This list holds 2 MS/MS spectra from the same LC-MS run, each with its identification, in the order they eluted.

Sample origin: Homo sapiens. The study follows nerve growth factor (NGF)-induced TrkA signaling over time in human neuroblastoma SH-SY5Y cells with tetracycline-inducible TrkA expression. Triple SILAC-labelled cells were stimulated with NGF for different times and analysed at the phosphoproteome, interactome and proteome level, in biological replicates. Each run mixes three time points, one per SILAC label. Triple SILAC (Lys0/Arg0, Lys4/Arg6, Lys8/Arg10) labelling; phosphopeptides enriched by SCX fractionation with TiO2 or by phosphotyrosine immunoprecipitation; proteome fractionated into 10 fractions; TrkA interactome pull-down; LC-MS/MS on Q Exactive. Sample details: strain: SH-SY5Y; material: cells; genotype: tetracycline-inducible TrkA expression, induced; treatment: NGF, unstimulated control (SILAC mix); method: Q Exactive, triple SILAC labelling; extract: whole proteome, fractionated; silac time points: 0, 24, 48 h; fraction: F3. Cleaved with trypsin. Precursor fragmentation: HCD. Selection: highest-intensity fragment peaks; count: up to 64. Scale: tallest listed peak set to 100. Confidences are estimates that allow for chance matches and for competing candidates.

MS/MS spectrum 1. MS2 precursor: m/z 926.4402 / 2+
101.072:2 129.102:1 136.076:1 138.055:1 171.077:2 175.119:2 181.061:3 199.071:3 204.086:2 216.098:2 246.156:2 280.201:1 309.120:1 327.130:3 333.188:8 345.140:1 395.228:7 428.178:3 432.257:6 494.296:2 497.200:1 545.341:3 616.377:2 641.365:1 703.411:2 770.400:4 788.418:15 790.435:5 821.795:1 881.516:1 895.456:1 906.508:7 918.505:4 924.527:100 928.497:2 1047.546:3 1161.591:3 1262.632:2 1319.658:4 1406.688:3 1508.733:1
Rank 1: (+42.01)-SSQTSGTNEQSSAIVSAR - 99%
Share of listed intensity explained: 28%
Bond coverage: 15 of 17
Protein's organism: Homo sapiens
Neutral mass: 1850.866 Da
Peak identities:
m/z 333.188: y3+
m/z 432.257: y4+
m/z 790.435: y8+
m/z 1319.658: y13+
m/z 918.505: y9+
m/z 199.071: b2-H2O+
m/z 428.178: b4-H2O+
m/z 1161.591: y11+
m/z 545.341: y5+
m/z 327.130: b3-H2O+
m/z 1047.546: y10+
m/z 1406.688: y14+
m/z 175.119: y1+
m/z 703.411: y7+
m/z 616.377: y6+
m/z 101.072: immonium Q
m/z 1262.632: y12+
m/z 246.156: y2+
m/z 345.140: b3+

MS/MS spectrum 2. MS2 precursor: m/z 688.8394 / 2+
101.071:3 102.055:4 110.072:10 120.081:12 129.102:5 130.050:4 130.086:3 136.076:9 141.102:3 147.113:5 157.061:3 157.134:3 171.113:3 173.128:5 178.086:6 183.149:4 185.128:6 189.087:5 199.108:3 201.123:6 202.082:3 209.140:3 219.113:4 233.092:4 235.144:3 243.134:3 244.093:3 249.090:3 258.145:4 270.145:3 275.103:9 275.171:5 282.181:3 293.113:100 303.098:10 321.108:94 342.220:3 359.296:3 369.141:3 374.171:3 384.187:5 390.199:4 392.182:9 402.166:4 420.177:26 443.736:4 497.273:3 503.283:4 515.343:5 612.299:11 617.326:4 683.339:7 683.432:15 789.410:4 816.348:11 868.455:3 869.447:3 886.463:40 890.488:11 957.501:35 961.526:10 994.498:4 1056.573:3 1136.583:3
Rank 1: (+42.01)-DYVAPTANLDQK - 99%
Share of listed intensity explained: 69%
Bond coverage: 9 of 11
Protein's organism: Homo sapiens
Neutral mass: 1375.664 Da
Peak identities:
m/z 293.113: a2+
m/z 321.108: b2+
m/z 886.463: y8+
m/z 957.501: y9+
m/z 420.177: b3+
m/z 612.299: internal PTANLD
m/z 303.098: b2-H2O+
m/z 392.182: a3+
m/z 136.076: immonium Y
m/z 129.102: y1-H2O+
m/z 147.113: y1+
m/z 275.171: y2+
m/z 384.187: internal PTAN
m/z 258.145: y2-NH3+
m/z 443.736: y8++
m/z 390.199: y3+
m/z 617.326: y5+
m/z 503.283: y4+
m/z 402.166: b3-H2O+
m/z 130.050: a1+
m/z 789.410: y7+
m/z 101.071: immonium Q
m/z 497.273: internal PTANL
m/z 1056.573: y10+
m/z 130.086: y1-NH3+
m/z 199.108: internal PT
m/z 244.093: internal DQ
m/z 868.455: y8-H2O+
m/z 171.113: internal VA
m/z 270.145: internal APT